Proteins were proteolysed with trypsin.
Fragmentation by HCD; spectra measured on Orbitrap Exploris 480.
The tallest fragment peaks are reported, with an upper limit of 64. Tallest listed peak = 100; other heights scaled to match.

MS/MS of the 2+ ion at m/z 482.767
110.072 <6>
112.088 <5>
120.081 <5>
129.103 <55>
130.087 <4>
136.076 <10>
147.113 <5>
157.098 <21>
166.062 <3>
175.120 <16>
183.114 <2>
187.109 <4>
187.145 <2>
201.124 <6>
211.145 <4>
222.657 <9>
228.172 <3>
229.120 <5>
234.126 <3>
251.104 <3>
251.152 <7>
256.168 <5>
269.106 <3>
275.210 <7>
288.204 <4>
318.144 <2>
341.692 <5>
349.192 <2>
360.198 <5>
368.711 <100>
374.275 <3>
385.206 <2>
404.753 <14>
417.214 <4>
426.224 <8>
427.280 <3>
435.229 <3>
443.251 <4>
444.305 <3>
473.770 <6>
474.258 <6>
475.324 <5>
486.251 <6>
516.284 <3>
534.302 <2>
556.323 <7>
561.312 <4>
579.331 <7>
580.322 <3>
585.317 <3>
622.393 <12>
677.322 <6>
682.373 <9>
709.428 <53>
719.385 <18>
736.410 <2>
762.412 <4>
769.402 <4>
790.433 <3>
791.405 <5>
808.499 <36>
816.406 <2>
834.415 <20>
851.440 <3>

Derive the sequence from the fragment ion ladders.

The precursor m/z of 482.767 at charge 2+ translates to a neutral mass of 963.519 Da.

Take water plus a proton (19.018) as the start and read the y series from the C-terminus:
y1 175.120: +156.102 = R
y2 288.204: +113.084 = L/I
y3 444.305: +156.101 = R
y5 736.410: +292.105 = a gap, perhaps E + Y
y6 851.440: +115.030 = D
From the end of the y ladder to the whole peptide (MH+): 113.09 = L/I

b ions: N-terminus first, starting mass one proton (1.007):
b2 229.120: +228.113 = a gap, perhaps D + L/I, or E + V, or M + P
b? 677.322: +448.202 = an unresolved gap
MH+ minus water minus the last b ion: 269.19 = a gap, perhaps L/I + R

That gives LD[292.105 Da]RLR; these steps do not settle the rest. L = Leu or Ile.

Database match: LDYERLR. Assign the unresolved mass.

The gap of 292.105 is YE, calculated 292.106.
Its calculated mass is 963.514 Da, and the precursor gives 963.519.

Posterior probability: 95%
Assigned peaks: 112.088 (imm(R-NH3)), 136.076 (imm(Y)), 175.120 (y(1)), 201.124 (a(2)), 229.120 (b(2)), 288.204 (y(2)), 360.198 (y(5)-NH3(2+)), 368.711 (y(5)(2+)), 417.214 (y(6)-H2O(2+)), 426.224 (y(6)(2+)), 427.280 (y(3)-NH3), 444.305 (y(3)), 474.258 (prec-NH3(2+)), 556.323 (y(4)-NH3), 677.322 (b(5)), 719.385 (y(5)-NH3), 736.410 (y(5)), 834.415 (y(6)-NH3), 851.440 (y(6))
Probably mixed in: GVVSFTVKK/2 at m/z 482.80, with 147.113 (y(1)), 157.098 (b(2)), 256.168 (b(3)), 275.210 (y(2)), 374.275 (y(3)), 475.324 (y(4)), 622.393 (y(5)), 709.428 (y(6)), 808.499 (y(7))